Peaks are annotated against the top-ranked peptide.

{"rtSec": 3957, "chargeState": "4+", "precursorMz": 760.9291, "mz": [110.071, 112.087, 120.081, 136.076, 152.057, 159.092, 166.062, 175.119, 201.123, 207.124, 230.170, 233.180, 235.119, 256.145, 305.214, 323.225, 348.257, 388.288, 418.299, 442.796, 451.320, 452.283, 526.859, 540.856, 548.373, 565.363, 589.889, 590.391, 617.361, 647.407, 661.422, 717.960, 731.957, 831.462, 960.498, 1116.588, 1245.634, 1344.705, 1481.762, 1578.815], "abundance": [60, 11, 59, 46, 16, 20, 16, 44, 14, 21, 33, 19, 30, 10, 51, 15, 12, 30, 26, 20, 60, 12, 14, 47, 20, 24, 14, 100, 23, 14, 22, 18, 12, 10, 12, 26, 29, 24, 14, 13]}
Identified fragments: 175.119: y1, 617.361: y5, 831.462: y7, 960.498: y8, 1116.588: y10, 1245.634: y11, 1344.705: y12, 1481.762: y13, 1578.815: y14, 452.283: b1, 442.796: b2++, 540.856: b4++, 590.391: b5++, 731.957: b7++, 201.123: SI internal, 207.124: PH-CO internal, 235.119: PH internal, 110.071: imm. H, 112.087: imm. R-NH3, 120.081: imm. F, 159.092: imm. W, 305.214: intact tag
Potential peptides:
1) [+304.2071]-FK[+304.2071]PVVPWPHVEGVEVDLESIR (99%)
Elemental formula: C130[13C]14H224N30[15N]4O37 | Precursor error: -5.6 ppm | Backbone bonds with an ion: 13 of 20 | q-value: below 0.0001 | Precursor neutral mass: 3039.687 Da

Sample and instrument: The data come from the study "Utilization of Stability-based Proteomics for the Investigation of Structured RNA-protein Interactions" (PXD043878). Species sampled: Homo sapiens. Conditions of this sample: strain: LNCaP; material: nuclear lysate. The proteins had been digested by trypsin. Fragmentation: HCD; instrument: Orbitrap Exploris 480.